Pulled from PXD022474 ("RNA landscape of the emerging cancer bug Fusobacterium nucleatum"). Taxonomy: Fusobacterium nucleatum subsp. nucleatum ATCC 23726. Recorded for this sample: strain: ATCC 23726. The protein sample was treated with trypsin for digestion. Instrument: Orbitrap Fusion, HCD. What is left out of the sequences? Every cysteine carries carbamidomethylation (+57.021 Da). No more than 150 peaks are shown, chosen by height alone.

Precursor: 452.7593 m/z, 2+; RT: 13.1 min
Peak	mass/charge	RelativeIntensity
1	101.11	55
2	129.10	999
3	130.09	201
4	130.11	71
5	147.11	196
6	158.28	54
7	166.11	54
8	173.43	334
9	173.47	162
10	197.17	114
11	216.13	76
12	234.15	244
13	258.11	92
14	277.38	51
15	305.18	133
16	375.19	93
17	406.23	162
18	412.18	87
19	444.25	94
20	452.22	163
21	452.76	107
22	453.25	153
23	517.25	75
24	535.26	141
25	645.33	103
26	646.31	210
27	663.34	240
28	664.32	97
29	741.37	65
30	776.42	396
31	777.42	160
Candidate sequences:
* KLQETASK	0.99
Modified residues: none
Formula: C38H69N11O14
Calculated mass: 903.5025 Da
Mass error: +1.7 ppm
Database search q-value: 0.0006
Protein match: M42 glutamyl aminopeptidase (yhfE, D5RA41)
Neutral mass: 903.504 Da
Order taken from the database: none
Peak assignments:
129.10,y1-H2O+
776.42,y7+
234.15,y2+
663.34,y6+
646.31,y6-NH3+
130.09,y1-NH3+
147.11,y1+
406.23,y4+
777.42,y7+ M+1
535.26,y5+
305.18,y3+
452.76,p++
645.33,y6-H2O+
444.25,p-NH3++
258.11,QE internal
216.13,y2-H2O+
517.25,y5-H2O+
130.11,y1-H2O+ M+1
741.37,b7-NH3+
101.11,a1+